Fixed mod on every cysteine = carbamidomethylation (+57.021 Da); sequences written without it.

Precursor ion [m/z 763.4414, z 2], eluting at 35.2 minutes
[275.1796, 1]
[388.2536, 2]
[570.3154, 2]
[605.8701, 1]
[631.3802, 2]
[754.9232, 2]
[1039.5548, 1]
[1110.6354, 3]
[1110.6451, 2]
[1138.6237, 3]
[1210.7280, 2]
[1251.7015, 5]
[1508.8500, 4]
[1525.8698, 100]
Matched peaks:
y3: 388.2536
y6: 631.3802
y11: 1210.7280
y11^2: 605.8701
b10: 1039.5548
b11: 1138.6237
b12: 1251.7015
a11: 1110.6354
p-NH3^2: 754.9232
p: 1525.8698
Leading candidate: VSEVRPQVSGVIQK
Confidence in the match: probable
Modifications: none | Precursor error: +3.8 ppm | Matched intensity: 94% | Bonds covered: 5 of 13 | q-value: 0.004 | Source protein: Periplasmic multidrug efflux lipoprotein (CCNA_00851, A0A0H3C5Q7) | Location: 67-80 | Measured neutral mass: 1524.868 Da | Peptide ends: one end was not made by the enzyme | Residues the ladder does not order: V1-E3, V4-V8, S9-G10, Q13-K14

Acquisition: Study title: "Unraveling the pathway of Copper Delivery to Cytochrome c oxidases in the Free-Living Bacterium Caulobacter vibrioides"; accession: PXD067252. The material is from Caulobacter vibrioides NA1000. Sample conditions: strain: NA1000; material: whole cells. Protease for the digest: trypsin. Acquisition instrument: timsTOF Pro.